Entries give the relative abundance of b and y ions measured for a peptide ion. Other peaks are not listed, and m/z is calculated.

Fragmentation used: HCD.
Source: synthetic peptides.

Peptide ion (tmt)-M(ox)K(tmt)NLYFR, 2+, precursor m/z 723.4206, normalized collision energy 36
175.119 100 y1
322.187 13 y2
377.206 4 b1
481.299 3 b4^2
485.251 13 y3
535.321 21 y6^2
562.831 15 b5^2
598.335 18 y4
712.378 14 y5
961.591 4 b4
1069.636 23 y6
1124.654 10 b5
1271.722 13 b6

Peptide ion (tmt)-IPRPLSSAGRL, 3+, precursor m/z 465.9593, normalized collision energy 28
132.102 10 y1
298.708 100 b3^2
343.254 45 b1
345.224 3 y3
400.735 13 y8^2
416.262 16 y4
490.808 6 b7^2
503.294 23 y5
526.327 16 b8^2
527.312 39 y10^2
554.837 29 b9^2
590.326 61 y6
596.408 6 b3
703.410 10 y7
800.462 48 y8

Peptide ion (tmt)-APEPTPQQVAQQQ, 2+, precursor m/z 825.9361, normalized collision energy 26
147.076 15 y1
275.135 49 y2
301.207 23 b1
403.194 22 y3
474.231 32 y4
527.303 37 b3
573.299 9 y5
624.355 2 b4
701.358 3 y6
725.403 95 b5
926.469 31 y8
950.514 26 b7
1078.573 39 b8
1124.569 14 y10
1177.641 100 b9
1248.679 75 b10
1350.665 10 y12
1376.737 75 b11
1504.796 6 b12

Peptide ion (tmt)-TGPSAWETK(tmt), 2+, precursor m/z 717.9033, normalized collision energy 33
331.218 100 b1
376.276 70 y1
388.239 68 b2
477.323 91 y2
485.292 3 b3
524.287 2 y7^2
552.798 2 y8^2
572.324 28 b4
606.366 48 y3
643.361 45 b5
792.445 42 y4
829.441 20 b6
863.482 14 y5
950.514 7 y6
958.483 25 b7
1047.567 20 y7
1059.531 10 b8
1104.589 32 y8

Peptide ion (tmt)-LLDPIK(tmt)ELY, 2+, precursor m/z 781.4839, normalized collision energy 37
343.254 23 b1
456.338 13 b2
569.884 8 b6^2
571.365 100 b3
634.405 26 b7^2
668.418 4 b4
690.947 12 b8^2
894.550 3 y5
991.603 82 y6
1106.630 11 y7
1219.714 9 y8

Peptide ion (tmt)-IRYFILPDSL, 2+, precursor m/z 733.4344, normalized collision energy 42
132.102 35 y1
219.134 49 y2
334.161 10 y3
343.254 23 b1
431.214 51 y4
461.789 100 b5^2
499.355 30 b2
518.331 51 b6^2
544.298 8 y5
566.858 10 b7^2
624.371 69 b8^2
662.419 15 b3
667.887 4 b9^2
809.487 71 b4
922.571 78 b5
1035.655 28 b6
1123.615 1 y9
1247.735 14 b8

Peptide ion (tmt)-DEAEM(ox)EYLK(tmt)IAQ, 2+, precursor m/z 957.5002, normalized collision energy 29
147.076 5 y1
218.114 4 y2
345.197 58 b1
474.240 59 b2
545.277 34 b3
674.319 49 b4
688.456 37 y4
792.405 100 b9^2
801.540 19 y5
821.355 7 b5
848.947 95 b10^2
884.466 96 b11^2
964.603 23 y6
1093.646 11 y7
1113.461 8 b7
1226.545 8 b8
1240.681 5 y8
1369.724 3 y9
1440.761 4 y10
1569.803 3 y11
1696.887 3 b10

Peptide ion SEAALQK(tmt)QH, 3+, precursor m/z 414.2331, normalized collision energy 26
156.077 26 y1
217.082 32 b2
284.135 3 y2
288.119 7 b3
321.200 5 y3^2
359.156 2 b4
385.230 10 y4^2
441.772 30 y5^2
477.290 32 y6^2
512.809 100 y7^2
577.330 6 y8^2
641.393 10 y3
769.452 8 y4

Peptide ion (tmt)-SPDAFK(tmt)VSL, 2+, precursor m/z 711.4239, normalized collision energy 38
219.134 2 y2
317.202 100 b1
318.202 7 y3
529.282 66 b3
552.826 47 b6^2
553.326 22 y8^2
600.319 13 b4
602.361 27 b7^2
645.877 21 b8^2
675.460 20 y4
747.387 14 b5
822.529 9 y5
893.566 30 y6
1008.593 4 y7
1104.645 2 b6
1105.646 39 y8

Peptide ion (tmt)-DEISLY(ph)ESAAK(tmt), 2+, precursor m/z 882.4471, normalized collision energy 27
345.197 43 b1
376.276 100 y1
447.313 29 y2
474.240 52 b2
518.350 15 y3
587.324 91 b3
605.382 25 y4
674.356 27 b4
734.425 12 y5
787.440 18 b5
977.454 19 y6
1030.470 11 b6
1090.538 14 y7
1159.512 19 b7
1177.570 50 y8
1246.544 4 b8
1290.654 18 y9
1388.618 26 b10
1419.697 12 y10

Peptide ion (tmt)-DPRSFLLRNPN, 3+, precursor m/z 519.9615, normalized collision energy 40
230.114 9 y2
345.197 100 b1
500.258 1 y4
598.351 2 b3
607.344 39 y10^2
613.342 2 y5
726.426 2 y6
873.494 1 y7
960.526 4 y8

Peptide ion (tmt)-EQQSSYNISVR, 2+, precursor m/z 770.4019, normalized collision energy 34
175.119 100 y1
274.187 13 y2
359.213 95 b1
361.219 26 y3
474.303 12 y4
487.271 42 b2
588.346 17 y5
615.330 39 b3
702.362 26 b4
751.410 11 y6
789.394 41 b5
838.442 18 y7
925.474 46 y8
952.457 27 b6
1053.532 28 y9
1066.500 57 b7
1179.584 20 b8
1181.591 48 y10
1266.616 11 b9
1365.685 20 b10

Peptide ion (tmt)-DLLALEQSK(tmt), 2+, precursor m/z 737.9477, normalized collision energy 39
345.197 100 b1
376.276 31 y1
458.281 74 b2
463.308 34 y2
571.365 71 b3
591.366 32 y3
642.402 70 b4
720.409 30 y4
755.486 26 b5
833.493 21 y5
884.529 19 b6
904.530 26 y6
1012.588 7 b7
1017.614 10 y7
1099.620 2 b8
1130.698 6 y8

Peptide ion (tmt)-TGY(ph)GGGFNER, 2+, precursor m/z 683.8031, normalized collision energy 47
175.119 100 y1
304.162 17 y2
331.218 24 b1
340.162 1 y6^2
388.239 24 b2
418.204 10 y3
565.273 5 y4
622.294 6 y5
631.269 9 b3
679.316 5 y6
688.290 7 b4
736.337 9 y7
745.312 9 b5
802.333 20 b6
949.402 2 b7
1036.388 3 y9
1063.445 1 b8